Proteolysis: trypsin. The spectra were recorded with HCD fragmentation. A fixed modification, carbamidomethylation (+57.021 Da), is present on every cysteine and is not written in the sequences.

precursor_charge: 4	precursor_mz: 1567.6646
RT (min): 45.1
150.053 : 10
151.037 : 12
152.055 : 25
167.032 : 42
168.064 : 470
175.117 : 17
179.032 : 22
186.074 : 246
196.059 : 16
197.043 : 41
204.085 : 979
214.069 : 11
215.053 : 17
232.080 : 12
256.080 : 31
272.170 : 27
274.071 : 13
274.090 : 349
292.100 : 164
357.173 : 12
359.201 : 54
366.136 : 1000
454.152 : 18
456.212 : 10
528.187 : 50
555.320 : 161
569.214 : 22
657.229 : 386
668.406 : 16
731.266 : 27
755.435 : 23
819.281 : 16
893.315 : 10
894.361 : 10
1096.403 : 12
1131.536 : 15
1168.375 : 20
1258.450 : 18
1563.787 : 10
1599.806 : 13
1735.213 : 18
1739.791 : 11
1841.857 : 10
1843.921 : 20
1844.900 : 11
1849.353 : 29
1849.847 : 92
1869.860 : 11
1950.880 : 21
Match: DAVAFTCEPETQDATYLWWVNN(+2772.98)QSLPVSPR (90%)
Modified residues: an N-glycan of composition HexNAc6Hex6NeuAc2 on N22
Formula: C262H400N48O126S
Monoisotopic mass: 6266.6089 Da
Error: +3.3 ppm
Share of listed intensity explained: 89%
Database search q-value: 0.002
Observed mass: 6266.629 Da
Marked peaks: HexNAc-2H2O oxonium = 168.064; y1 = 175.117; HexNAc-H2O oxonium = 186.074; HexNAc oxonium = 204.085; y2 = 272.170; NeuAc-H2O oxonium = 274.090; NeuAc oxonium = 292.100; b4 = 357.173; y3 = 359.201; HexHexNAc oxonium = 366.136; Hex2HexNAc oxonium = 528.187; y5 = 555.320; HexHexNAcNeuAc oxonium = 657.229; y6 = 668.406; y7 = 755.435; b8 = 894.361; Y1^2+ = 1849.353; Y1^2+ isotope = 1849.847; Y2^2+ = 1950.880